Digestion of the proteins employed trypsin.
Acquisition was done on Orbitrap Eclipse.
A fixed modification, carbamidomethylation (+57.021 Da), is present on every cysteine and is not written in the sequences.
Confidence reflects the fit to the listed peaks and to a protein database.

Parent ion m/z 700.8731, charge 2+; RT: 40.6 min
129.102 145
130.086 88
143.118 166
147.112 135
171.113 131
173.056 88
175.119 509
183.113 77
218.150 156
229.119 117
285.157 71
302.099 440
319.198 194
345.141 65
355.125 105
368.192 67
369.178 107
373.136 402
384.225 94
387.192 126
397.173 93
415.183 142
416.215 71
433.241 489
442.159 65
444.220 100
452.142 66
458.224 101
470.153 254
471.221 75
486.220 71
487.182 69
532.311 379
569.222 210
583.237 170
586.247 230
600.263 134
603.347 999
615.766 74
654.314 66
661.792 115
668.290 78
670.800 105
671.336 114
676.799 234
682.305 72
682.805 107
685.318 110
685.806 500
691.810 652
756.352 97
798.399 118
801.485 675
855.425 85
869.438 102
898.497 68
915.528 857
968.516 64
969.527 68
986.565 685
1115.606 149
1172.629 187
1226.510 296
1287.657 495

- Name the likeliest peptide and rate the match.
  - IN[Deamidated]GEANVVAVNTAK: 0.99

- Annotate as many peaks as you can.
  y1 = 147.11; y2 = 218.15; y3 = 319.20; y4 = 433.24; y5 = 532.31; y6 = 603.35; y8 = 801.49; y9 = 915.53; y10 = 986.57; y11 = 1115.61; y12 = 1172.63; y13 = 1287.66; b2 = 229.12; b4 = 415.18; b5 = 486.22; b6 = 600.26; b8 = 798.40; b9 = 869.44; y1-H2O = 129.10; y1-NH3 = 130.09; y4-NH3 = 416.22; y9-NH3 = 898.50; b4-H2O = 397.17; b6-NH3 = 583.24; b7-NH3 = 682.31; a5 = 458.22; int(VA-CO) = 143.12; int(VA) = 171.11; int(N[Deamidated]G) = 173.06; int(ANV) = 285.16; int(N[Deamidated]GE) = 302.10; int(N[Deamidated]GEA) = 373.14; int(ANVV) = 384.23

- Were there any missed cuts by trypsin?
  Count: 0.